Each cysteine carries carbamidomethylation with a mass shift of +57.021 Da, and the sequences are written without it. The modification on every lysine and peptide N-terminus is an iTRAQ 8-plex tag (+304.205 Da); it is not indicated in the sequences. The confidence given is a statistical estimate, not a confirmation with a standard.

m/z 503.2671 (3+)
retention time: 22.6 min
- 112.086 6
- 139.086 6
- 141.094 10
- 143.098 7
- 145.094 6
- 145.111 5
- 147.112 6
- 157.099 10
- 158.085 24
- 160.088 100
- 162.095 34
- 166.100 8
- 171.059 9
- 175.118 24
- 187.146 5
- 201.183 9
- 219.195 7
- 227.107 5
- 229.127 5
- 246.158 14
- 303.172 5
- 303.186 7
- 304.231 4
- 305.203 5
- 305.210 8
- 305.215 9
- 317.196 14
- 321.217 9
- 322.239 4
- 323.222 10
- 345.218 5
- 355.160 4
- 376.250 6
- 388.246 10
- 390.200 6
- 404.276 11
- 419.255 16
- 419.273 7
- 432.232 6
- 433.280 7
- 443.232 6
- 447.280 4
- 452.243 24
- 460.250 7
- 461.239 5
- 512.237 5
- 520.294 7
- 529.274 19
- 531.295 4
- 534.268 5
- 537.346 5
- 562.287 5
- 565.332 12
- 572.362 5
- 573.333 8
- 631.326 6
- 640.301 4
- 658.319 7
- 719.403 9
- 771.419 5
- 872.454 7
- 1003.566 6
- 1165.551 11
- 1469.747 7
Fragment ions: 112.086 -> imm(R-NH3), 175.118 -> y1, 303.172 -> y2, 305.215 -> whole tag, 452.243 -> b1, 512.237 -> y4-NH3, 529.274 -> y4, 537.346 -> a2, 565.332 -> b2, 640.301 -> y5-H2O, 658.319 -> y5, 719.403 -> b4-H2O, 872.454 -> y7
Sequence: M(+15.99)LATLEPEQR
Confidence in the match: 90%
Modified residues: oxidation on M1
Elemental formula: C57[13C]7H110N17[15N]O21S
Error: -14.8 ppm
Bond coverage: 7 of 9
Protein match: Delta-1-pyrroline-5-carboxylate synthase (Aldh18a1, Q9Z110)
Position in protein: 376-385
Organism: Mus musculus
Neutral mass: 1506.779 Da
Order not shown by the fragments: T4-L5, P7-E8

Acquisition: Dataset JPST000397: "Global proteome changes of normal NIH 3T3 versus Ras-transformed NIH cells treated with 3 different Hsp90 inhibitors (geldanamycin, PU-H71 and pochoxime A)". The sample was prepared from Mus musculus. Recorded for this sample: material: cultured fibroblast cells; time: 24 h treatment; medium: DMEM with 10% fetal bovine serum; mixed in run: normal NIH-3T3 and Ras-transformed NIH-3T3 cells treated with vehicle (DMSO), geldanamycin, PU-H71 or pochoxime A. The digest was prepared with trypsin. Instrument used: TripleTOF 5600.